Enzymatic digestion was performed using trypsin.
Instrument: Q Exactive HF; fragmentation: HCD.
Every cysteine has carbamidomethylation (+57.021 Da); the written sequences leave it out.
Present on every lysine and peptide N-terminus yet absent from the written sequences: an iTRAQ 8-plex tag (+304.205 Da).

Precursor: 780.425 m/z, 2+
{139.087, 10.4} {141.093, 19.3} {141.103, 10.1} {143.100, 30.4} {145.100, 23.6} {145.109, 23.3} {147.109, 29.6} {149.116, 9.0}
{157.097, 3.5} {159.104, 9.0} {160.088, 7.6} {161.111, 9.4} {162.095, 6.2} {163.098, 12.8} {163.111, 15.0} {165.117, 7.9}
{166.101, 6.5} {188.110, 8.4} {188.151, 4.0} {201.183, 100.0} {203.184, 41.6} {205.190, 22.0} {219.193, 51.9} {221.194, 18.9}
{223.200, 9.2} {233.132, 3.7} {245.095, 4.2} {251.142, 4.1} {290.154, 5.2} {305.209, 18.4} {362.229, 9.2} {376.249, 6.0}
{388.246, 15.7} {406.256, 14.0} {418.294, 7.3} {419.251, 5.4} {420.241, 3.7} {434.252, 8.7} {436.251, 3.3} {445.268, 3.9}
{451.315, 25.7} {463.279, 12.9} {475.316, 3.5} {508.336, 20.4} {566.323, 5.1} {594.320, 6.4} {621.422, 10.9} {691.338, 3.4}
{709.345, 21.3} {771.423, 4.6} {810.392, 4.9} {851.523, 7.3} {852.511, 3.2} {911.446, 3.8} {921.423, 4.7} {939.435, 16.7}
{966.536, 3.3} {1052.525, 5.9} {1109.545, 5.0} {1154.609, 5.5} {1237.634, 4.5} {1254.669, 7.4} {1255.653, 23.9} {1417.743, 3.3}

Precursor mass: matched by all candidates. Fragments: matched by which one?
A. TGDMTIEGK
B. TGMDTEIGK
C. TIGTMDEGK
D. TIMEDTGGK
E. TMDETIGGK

Option: B; peptide: TGMDTEIGK.

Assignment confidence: very high
Fragment assignments: [(451.315, "y1+"), (508.336, "y2+"), (621.422, "y3+"), (966.536, "y6+"), (1154.609, "y8+"), (406.256, "b1+"), (463.279, "b2+"), (594.320, "b3+"), (709.345, "b4+"), (810.392, "b5+"), (939.435, "b6+"), (1052.525, "b7+"), (1109.545, "b8+"), (445.268, "b2-H2O+"), (691.338, "b4-H2O+"), (921.423, "b6-H2O+"), (566.323, "a3+"), (911.446, "a6+"), (771.423, "precursor-H2O++"), (305.209, "intact tag")]